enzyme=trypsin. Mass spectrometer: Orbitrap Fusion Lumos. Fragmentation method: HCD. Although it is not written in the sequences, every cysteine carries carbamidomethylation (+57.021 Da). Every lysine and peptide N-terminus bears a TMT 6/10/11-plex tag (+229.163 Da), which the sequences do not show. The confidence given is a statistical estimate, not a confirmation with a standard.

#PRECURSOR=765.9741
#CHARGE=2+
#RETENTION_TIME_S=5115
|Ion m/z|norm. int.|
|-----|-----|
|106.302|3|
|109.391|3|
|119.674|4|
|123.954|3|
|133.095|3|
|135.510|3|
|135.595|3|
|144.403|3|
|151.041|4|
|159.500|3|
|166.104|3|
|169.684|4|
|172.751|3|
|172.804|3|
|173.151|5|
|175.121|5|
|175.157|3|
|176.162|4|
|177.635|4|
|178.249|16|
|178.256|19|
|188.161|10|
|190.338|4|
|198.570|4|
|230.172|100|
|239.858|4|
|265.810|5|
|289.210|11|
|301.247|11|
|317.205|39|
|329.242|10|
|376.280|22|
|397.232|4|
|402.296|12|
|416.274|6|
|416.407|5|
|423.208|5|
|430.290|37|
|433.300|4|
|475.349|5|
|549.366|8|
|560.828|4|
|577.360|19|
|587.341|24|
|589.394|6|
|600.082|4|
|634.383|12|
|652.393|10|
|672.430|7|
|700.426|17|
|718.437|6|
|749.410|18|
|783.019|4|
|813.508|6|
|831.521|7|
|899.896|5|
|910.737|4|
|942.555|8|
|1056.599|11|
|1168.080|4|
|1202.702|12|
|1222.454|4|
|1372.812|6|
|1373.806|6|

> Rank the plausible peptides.
VSGNLIENVK
Probability: 0.99

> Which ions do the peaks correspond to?
230.172 = cleaved tag, 587.341 = b4, 376.280 = y1, 700.426 = b5, 1202.702 = y9, 1056.599 = b8, 301.247 = a1, 329.242 = b1, 942.555 = b7, 672.430 = a5, 831.521 = y5, 718.437 = y4, 589.394 = y3, 813.508 = b6, 416.274 = b2, 475.349 = y2